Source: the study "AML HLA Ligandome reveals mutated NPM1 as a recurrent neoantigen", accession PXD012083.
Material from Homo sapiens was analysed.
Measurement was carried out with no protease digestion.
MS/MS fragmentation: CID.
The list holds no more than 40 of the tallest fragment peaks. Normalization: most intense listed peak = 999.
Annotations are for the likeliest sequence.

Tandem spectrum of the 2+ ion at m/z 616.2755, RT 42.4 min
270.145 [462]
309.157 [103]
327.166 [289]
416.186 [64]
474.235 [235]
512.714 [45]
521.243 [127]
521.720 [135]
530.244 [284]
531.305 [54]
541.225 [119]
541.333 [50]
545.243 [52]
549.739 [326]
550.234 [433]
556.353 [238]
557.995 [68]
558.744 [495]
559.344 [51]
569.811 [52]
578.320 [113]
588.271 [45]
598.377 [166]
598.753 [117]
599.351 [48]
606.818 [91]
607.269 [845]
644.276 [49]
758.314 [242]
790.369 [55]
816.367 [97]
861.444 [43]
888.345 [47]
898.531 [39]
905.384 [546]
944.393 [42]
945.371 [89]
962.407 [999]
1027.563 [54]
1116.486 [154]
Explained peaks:
mz,ion
270.15,y3
309.16,y4-H2O
327.17,y4
416.19,b4
474.24,y5
521.24,y12-H2O 2+
521.72,b12-NH3 2+
549.74,b13-H2O 2+
550.23,b13-NH3 2+
558.74,b13 2+
588.27,y6
607.27,precursor-H2O 2+
644.28,b8
758.31,b9
816.37,y10
888.35,b10-NH3
905.38,b10
944.39,b11-H2O
945.37,b11-NH3
962.41,b11
1116.49,b13
Proposed sequence: GDSRGGGGNFGPGP
Certainty: 99%
Molecular formula: C50H74N18O19; Precursor mass error: -1.1 ppm; Backbone bonds with an ion: 6 of 13